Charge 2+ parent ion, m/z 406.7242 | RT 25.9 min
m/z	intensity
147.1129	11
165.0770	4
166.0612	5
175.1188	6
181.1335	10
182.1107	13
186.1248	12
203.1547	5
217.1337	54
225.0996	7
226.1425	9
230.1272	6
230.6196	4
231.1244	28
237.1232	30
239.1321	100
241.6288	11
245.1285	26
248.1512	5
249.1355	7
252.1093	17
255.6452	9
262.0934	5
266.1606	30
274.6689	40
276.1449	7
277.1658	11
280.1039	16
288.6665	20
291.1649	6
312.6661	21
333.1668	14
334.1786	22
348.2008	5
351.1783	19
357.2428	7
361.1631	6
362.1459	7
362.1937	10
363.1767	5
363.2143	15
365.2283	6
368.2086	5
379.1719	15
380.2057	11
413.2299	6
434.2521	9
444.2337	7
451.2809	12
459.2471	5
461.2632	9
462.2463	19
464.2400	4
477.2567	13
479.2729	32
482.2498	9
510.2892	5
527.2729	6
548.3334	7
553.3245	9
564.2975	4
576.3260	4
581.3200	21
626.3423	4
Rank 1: KHNVPFA
Confidence in the match: 0.95
Other contenders: none
Mods: none
Matched intensity: 27%
Bonds covered: 4 of 6
Protein match: Pseudouridine 5'-phosphatase (PUDP, F6Q1R8)
Peptide ends: one end was not made by the enzyme
Stretches of unproven order: K1-H2, F6-A7
Annotated peaks: y2+ (237.12), b2-H2O+ (248.15), b2-NH3+ (249.14), b2+ (266.16), b5++ (288.67), y3+ (334.18), internal HNV (351.18), b3-NH3+ (363.18), b3+ (380.21), a4+ (451.28), b4-H2O+ (461.26), b4-NH3+ (462.25), b4+ (479.27), a5+ (548.33), b5+ (576.33)

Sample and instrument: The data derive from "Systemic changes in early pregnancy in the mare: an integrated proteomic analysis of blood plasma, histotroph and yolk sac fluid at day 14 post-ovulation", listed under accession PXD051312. The sample is from Equus caballus. The peptides result from digestion with trypsin. Fragmentation by HCD.